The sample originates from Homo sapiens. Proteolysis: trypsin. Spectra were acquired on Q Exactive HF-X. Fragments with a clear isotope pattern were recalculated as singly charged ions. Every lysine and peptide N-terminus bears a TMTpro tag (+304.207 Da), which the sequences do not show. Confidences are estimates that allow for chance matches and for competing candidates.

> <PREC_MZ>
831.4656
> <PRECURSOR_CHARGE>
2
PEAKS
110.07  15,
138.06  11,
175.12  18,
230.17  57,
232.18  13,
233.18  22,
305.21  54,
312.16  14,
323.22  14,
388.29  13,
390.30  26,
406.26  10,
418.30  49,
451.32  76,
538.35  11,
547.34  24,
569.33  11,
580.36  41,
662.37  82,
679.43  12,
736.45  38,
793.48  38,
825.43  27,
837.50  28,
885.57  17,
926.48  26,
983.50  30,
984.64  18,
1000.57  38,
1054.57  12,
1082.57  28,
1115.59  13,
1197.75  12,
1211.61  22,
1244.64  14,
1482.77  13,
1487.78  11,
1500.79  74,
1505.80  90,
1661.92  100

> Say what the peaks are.
1661.92 -> p, 662.37 -> b3, 451.32 -> y1, 305.21 -> whole tag, 418.30 -> b1, 580.36 -> y2, 1000.57 -> y6, 736.45 -> y4, 983.50 -> b6, 1082.57 -> b7, 837.50 -> y5, 825.43 -> b4, 390.30 -> a1, 926.48 -> b5, 547.34 -> b2, 1211.61 -> b8, 1244.64 -> y8, 1115.59 -> y7, 679.43 -> y3, 1054.57 -> a7

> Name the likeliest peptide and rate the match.
LQ(+0.98)DYTGVEK
Match probability: 0.99

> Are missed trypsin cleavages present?
It has none.

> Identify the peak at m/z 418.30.
That peak, m/z 418.30, is b1: the first residue (L), charge 1+.